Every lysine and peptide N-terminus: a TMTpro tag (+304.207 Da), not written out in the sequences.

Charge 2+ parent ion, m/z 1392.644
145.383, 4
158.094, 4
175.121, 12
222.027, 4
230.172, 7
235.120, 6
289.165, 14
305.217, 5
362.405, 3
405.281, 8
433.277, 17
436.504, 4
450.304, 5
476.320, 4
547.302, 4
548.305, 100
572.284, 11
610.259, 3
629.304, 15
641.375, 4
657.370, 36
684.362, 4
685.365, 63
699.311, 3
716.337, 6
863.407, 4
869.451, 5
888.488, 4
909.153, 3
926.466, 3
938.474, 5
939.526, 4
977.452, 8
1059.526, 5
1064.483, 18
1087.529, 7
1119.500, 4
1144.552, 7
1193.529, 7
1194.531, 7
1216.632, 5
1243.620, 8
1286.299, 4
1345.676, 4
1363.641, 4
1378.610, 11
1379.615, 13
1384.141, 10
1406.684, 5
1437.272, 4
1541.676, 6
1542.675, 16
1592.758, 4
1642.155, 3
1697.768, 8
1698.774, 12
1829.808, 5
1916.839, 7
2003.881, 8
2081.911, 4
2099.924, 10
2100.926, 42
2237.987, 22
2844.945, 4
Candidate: QDHPSSMGVYGQESGGFSGPGENR - very strong, 99%
Chemical formula: C110[13C]7H175N33[15N]2O42S
Intensity explained: 70%
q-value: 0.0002
Protein match: RNA-binding protein EWS (Ewsr1, Q61545)
Species: Mus musculus
Measured neutral mass: 2783.273 Da
Order not shown by the fragments: P4-S5, S6-M7, G11-Q12, P20-E22
Explained peaks:
145.383, 4 "?"
158.094, 4 "y1-NH3+"
175.121, 12 "y1+"
222.027, 4 "?"
230.172, 7 "?"
235.120, 6 "internal HP"
289.165, 14 "y2+"
305.217, 5 "cleaved tag"
362.405, 3 "?"
405.281, 8 "a1+"
433.277, 17 "b1+"
436.504, 4 "?"
450.304, 5 "?"
476.320, 4 "?"
547.302, 4 "?"
548.305, 100 "b2+"
572.284, 11 "y5+"
610.259, 3 "?"
629.304, 15 "y6+"
641.375, 4 "?"
657.370, 36 "a3+"
684.362, 4 "?"
685.365, 63 "b3+"
699.311, 3 "y7-NH3+"
716.337, 6 "y7+"
863.407, 4 "y8+"
869.451, 5 "b5+"
888.488, 4 "?"
909.153, 3 "?"
926.466, 3 "?"
938.474, 5 "b6-H2O+"
939.526, 4 "?"
977.452, 8 "y10+"
1059.526, 5 "a7+"
1064.483, 18 "y11+"
1087.529, 7 "b7+"
1119.500, 4 "?"
1144.552, 7 "b8+"
1193.529, 7 "y12+"
1194.531, 7 "y12+ isotope"
1216.632, 5 "?"
1243.620, 8 "b9+"
1286.299, 4 "?"
1345.676, 4 "?"
1363.641, 4 "?"
1378.610, 11 "y14+"
1379.615, 13 "y14+ isotope"
1384.141, 10 "p-NH3++"
1406.684, 5 "b10+"
1437.272, 4 "?"
1541.676, 6 "y15+"
1542.675, 16 "?"
1592.758, 4 "?"
1642.155, 3 "?"
1697.768, 8 "y17+"
1698.774, 12 "y17+ isotope"
1829.808, 5 "?"
1916.839, 7 "?"
2003.881, 8 "?"
2081.911, 4 "y21-H2O+"
2099.924, 10 "y21+"
2100.926, 42 "?"
2237.987, 22 "?"
2844.945, 4 "?"

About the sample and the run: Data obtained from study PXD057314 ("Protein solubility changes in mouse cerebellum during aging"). The sample was taken from Mus musculus. Recorded for this sample: run type: fraction series; material: cerebellum; fraction: 42. The proteins underwent trypsin digestion. Spectra were acquired by HCD fragmentation; the instrument was Orbitrap Exploris 480.